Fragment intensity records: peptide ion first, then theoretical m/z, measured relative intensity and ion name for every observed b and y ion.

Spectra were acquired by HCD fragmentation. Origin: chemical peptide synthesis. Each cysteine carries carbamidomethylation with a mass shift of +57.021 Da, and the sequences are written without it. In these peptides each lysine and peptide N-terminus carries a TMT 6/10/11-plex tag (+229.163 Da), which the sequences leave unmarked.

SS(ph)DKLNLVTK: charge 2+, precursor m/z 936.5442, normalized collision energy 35
1388.888=0.07 (y8), 1273.861=0.38 (y7), 916.603=0.21 (y6), 803.519=0.32 (y5)
698.386=0.04 (b8(2+)), 694.948=0.28 (y8(2+)), 689.476=0.19 (y4), 637.434=1.00 (y7(2+))
599.228=0.18 (b3), 576.392=0.35 (y3), 484.201=0.05 (b2), 477.323=0.72 (y2)
376.276=0.65 (y1), 317.202=0.12 (b1)

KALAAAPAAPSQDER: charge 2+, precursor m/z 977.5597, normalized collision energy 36
1650.958=0.15 (b13), 1367.691=0.35 (y14), 1296.654=0.21 (y13), 1223.788=0.29 (b9)
1183.570=0.38 (y12), 1152.750=0.25 (b8), 1112.533=0.25 (y11), 1041.496=0.23 (y10)
984.661=0.70 (b6), 970.459=0.53 (y9), 913.624=0.53 (b5), 873.406=0.06 (y8)
842.586=0.39 (b4), 802.369=0.12 (y7), 771.549=0.32 (b3), 731.332=0.29 (y6)
658.465=0.32 (b2), 612.397=0.17 (b9(2+)), 587.428=0.49 (b1), 576.879=0.14 (b8(2+))
419.188=0.07 (y3), 304.162=1.00 (y2), 175.119=0.45 (y1)

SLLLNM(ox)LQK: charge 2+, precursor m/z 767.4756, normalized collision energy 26
1158.675=0.17 (b8), 1104.665=0.33 (y7), 1030.617=0.17 (b7), 991.581=0.50 (y6)
917.533=0.17 (b6), 878.497=0.50 (y5), 770.497=0.33 (b5), 764.454=0.17 (y4)
656.454=0.83 (b4), 617.418=0.33 (y3), 543.370=1.00 (b3), 504.334=0.50 (y2)
430.286=0.67 (b2), 376.276=0.67 (y1), 317.202=0.50 (b1)

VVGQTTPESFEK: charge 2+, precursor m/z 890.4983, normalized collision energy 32
1451.758=0.31 (y11), 1404.721=0.11 (b11), 1352.690=0.33 (y10), 1295.668=0.08 (y9)
1275.678=0.04 (b10), 1167.609=0.25 (y8), 1128.610=0.07 (b9), 1066.562=0.24 (y7)
1041.578=0.13 (b8), 965.514=1.00 (y6), 815.482=0.46 (b6), 739.419=0.33 (y4)
714.435=0.32 (b5), 652.387=0.14 (y3), 613.387=0.38 (b4), 505.318=0.20 (y2)
485.328=0.22 (b3), 483.261=0.02 (y6(2+)), 428.307=0.58 (b2), 376.276=0.54 (y1)
329.239=0.97 (b1)

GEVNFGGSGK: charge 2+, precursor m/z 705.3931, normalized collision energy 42
1123.594=0.04 (y9), 994.552=0.07 (y8), 977.489=0.05 (b8), 895.484=0.18 (y7)
890.457=0.07 (b7), 833.435=0.08 (b6), 781.441=0.21 (y6), 776.414=0.11 (b5)
634.372=0.42 (y5), 629.346=0.56 (b4), 577.351=0.19 (y4), 520.329=0.14 (y3)
515.303=0.25 (b3), 433.297=0.25 (y2), 416.234=1.00 (b2), 376.276=0.34 (y1)
287.192=0.23 (b1)

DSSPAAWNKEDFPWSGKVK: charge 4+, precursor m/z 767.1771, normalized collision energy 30
830.423=1.00 (b11(2+)), 758.388=0.33 (b6), 703.932=1.00 (y8(2+)), 630.397=0.67 (y7(2+))
376.276=0.33 (y1), 345.197=0.33 (b1)

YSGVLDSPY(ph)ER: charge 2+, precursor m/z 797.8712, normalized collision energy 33
1291.581=0.02 (b9), 1202.509=0.09 (y10), 1115.477=0.03 (y9), 1058.455=0.01 (y8)
959.387=0.06 (y7), 951.498=0.12 (b7), 864.466=0.74 (b6), 846.303=0.07 (y6)
731.276=1.00 (y5), 644.244=0.12 (y4), 636.355=0.20 (b4), 547.191=0.02 (y3)
537.287=0.09 (b3), 480.266=0.10 (b2), 393.234=0.22 (b1), 304.162=0.03 (y2)
175.119=0.34 (y1)

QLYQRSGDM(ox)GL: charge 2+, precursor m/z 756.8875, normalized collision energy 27
1177.616=0.02 (b8), 1155.546=0.05 (y10), 1042.462=0.04 (y9), 879.399=0.02 (y8)
762.435=0.05 (b4), 751.340=0.02 (y7), 691.340=0.05 (b10(2+)), 662.829=0.07 (b9(2+))
634.376=0.05 (b3), 595.239=0.02 (y6), 589.312=1.00 (b8(2+)), 503.288=0.03 (b6(2+))
471.313=0.08 (b2), 459.772=0.05 (b5(2+)), 451.186=0.01 (y4), 358.229=0.13 (b1)
336.159=0.03 (y3)

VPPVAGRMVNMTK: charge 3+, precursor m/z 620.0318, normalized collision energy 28
952.516=0.03 (y6), 821.475=0.03 (y5), 765.428=1.00 (y12(2+)), 741.910=0.01 (b12(2+))
722.407=0.06 (y4), 716.902=0.12 (y11(2+)), 693.450=0.02 (b5), 668.376=0.03 (y10(2+))
622.413=0.05 (b4), 618.841=0.03 (y9(2+)), 608.364=0.03 (y3), 477.323=0.05 (y2)
453.790=0.03 (b7(2+)), 376.276=0.07 (y1), 329.239=0.45 (b1)